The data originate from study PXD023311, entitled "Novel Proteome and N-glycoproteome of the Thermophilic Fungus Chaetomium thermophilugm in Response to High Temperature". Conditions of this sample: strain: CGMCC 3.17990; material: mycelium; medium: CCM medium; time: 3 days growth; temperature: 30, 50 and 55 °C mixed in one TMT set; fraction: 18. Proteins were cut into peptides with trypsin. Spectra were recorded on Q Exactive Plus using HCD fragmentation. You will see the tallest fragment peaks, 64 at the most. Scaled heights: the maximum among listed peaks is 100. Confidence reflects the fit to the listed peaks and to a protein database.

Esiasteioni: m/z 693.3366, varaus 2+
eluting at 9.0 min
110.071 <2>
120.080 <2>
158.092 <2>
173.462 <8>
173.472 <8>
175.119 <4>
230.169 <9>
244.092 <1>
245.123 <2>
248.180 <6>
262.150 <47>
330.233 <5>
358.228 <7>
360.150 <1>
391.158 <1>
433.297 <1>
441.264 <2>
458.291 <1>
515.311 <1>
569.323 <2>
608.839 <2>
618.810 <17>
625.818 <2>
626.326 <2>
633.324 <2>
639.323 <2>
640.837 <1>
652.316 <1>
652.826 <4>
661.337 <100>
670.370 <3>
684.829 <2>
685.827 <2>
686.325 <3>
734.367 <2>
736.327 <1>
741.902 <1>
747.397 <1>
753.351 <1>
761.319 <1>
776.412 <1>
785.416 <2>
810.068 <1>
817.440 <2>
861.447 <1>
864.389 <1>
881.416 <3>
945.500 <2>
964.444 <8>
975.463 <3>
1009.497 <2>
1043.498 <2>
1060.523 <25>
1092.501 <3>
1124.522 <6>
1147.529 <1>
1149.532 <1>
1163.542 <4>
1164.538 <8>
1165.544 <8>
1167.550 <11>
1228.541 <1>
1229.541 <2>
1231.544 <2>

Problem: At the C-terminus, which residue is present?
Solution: R, arginine.

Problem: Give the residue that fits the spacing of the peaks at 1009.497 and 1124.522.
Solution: Gap of 115.025 observed, consistent with residue mass 115.027 for aspartate (D).

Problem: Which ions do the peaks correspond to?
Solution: y(1) (175.12), y(2) (262.15), y(6) (753.35), y(7) (881.42), b(1) (358.23), b(3) (633.32), b(4) (734.37), b(6) (1009.50), b(7) (1124.52), y(1)-NH3 (158.09), y(2)-NH3 (245.12), y(3)-NH3 (360.15), y(6)-NH3 (736.33), y(7)-NH3 (864.39), y(8)-CH4SO (964.44), b(2)-CH4SO (441.26), b(3)-CH4SO (569.32), b(4)-CH4SO (670.37), b(5)-CH4SO (817.44), b(6)-CH4SO (945.50), b(7)-CH4SO (1060.52), a(1) (330.23), precursor-CH4SO²⁺ (661.34), precursor-NH3²⁺ (684.83), internal FQD (391.16), imm. F (120.08), tag ion (230.17)

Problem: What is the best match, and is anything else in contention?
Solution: [TMT6plex]-QM[Oxidation]QTFQDSR 0.99

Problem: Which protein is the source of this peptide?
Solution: EDC4-like protein pdc1 beta-propeller domain-containing protein (CTHT_0007720, G0RYS4, Chaetomium thermophilum), residues 1198 to 1206.

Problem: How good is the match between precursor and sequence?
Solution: By calculation the m/z is 693.3377, which means an error of -1.6 ppm.